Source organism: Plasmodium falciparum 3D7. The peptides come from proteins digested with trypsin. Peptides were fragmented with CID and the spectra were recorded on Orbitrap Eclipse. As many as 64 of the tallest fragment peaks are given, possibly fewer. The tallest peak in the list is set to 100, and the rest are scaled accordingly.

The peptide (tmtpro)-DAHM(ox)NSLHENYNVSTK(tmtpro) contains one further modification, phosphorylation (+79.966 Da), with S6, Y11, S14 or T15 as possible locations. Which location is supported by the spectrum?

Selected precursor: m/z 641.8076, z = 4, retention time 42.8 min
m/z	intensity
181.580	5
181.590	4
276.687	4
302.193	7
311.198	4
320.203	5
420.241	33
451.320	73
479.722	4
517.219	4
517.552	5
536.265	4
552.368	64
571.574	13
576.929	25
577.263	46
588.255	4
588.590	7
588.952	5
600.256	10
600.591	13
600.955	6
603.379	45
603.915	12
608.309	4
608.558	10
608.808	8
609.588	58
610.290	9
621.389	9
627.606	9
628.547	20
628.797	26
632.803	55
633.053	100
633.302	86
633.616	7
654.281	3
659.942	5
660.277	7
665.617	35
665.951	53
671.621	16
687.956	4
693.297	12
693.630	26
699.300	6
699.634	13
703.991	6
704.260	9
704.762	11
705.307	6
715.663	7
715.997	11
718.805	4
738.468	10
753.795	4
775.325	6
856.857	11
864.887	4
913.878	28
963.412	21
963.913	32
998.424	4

Site = S6; peptide = (tmtpro)-DAHM(ox)NS(ph)LHENYNVSTK(tmtpro). Ion(s) b10(3+) at 517.219 and b10(2+) at 775.325: match for S6, no match for Y11. Supporting ion data: b12(3+) at 609.588, b12(2+) at 913.878 and b13(2+) at 963.412. Fit: S6, not S14. Supporting ion data: y2 at 552.368, b12(3+) at 609.588 and b12(2+) at 913.878. Fit: S6, not T15.

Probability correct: 99%
Matched peaks: 451.320 [y1]; 552.368 [y2]; 609.588 [b12(3+)]; 420.241 [b1]; 963.913 [b13(2+) 13C]; 913.878 [b12(2+)]; 963.412 [b13(2+)]; 671.621 [b14(3+)]; 571.574 [b11(3+)]; 856.857 [b11(2+)]; 715.997 [y15(3+) 13C]; 738.468 [y4]; 621.389 [y3-H2O]; 715.663 [y15(3+)]; 775.325 [b10(2+)]; 705.307 [b15(3+)]; 320.203 [y3(2+)]; 517.552 [b10(3+) 13C]; 998.424 [b14-NH3(2+)]; 864.887 [b12-H3PO4(2+)]; 311.198 [y3-H2O(2+)]; 479.722 [b6-H3PO4(2+)]; 536.265 [b7-H3PO4(2+)]; 517.219 [b10(3+)]; 276.687 [y2(2+)]